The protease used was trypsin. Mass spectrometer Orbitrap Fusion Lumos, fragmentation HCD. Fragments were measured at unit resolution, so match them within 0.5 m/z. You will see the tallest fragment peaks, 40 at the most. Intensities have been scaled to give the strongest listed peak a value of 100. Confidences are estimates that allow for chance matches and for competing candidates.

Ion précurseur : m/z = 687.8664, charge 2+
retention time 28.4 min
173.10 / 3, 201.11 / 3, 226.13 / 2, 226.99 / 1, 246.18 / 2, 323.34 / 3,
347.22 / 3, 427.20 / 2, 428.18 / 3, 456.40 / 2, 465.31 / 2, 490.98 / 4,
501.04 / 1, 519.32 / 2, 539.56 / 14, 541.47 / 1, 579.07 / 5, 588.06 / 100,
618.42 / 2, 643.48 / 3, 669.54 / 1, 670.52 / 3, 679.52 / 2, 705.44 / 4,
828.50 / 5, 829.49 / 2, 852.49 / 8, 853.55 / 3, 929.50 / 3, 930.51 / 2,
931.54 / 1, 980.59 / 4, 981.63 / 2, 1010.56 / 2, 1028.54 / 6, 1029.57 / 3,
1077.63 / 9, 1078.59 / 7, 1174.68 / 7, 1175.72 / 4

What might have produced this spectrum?
* AEPPKFSVGDTVK (confident, 99%)

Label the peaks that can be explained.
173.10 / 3 a2, 201.11 / 3 b2, 226.13 / 2 none, 226.99 / 1 none, 246.18 / 2 y2, 323.34 / 3 none,
347.22 / 3 y3, 427.20 / 2 none, 428.18 / 3 none, 456.40 / 2 none, 465.31 / 2 none, 490.98 / 4 y9++,
501.04 / 1 none, 519.32 / 2 y5, 539.56 / 14 y10++, 541.47 / 1 none, 579.07 / 5 none, 588.06 / 100 y11++,
618.42 / 2 none, 643.48 / 3 y12-H2O++, 669.54 / 1 none, 670.52 / 3 b6, 679.52 / 2 none, 705.44 / 4 y7,
828.50 / 5 a8, 829.49 / 2 none, 852.49 / 8 y8, 853.55 / 3 y8 iso1, 929.50 / 3 none, 930.51 / 2 none,
931.54 / 1 none, 980.59 / 4 y9, 981.63 / 2 y9 iso1, 1010.56 / 2 b10-H2O, 1028.54 / 6 b10, 1029.57 / 3 b10 iso1,
1077.63 / 9 y10, 1078.59 / 7 y10 iso1, 1174.68 / 7 y11, 1175.72 / 4 y11 iso1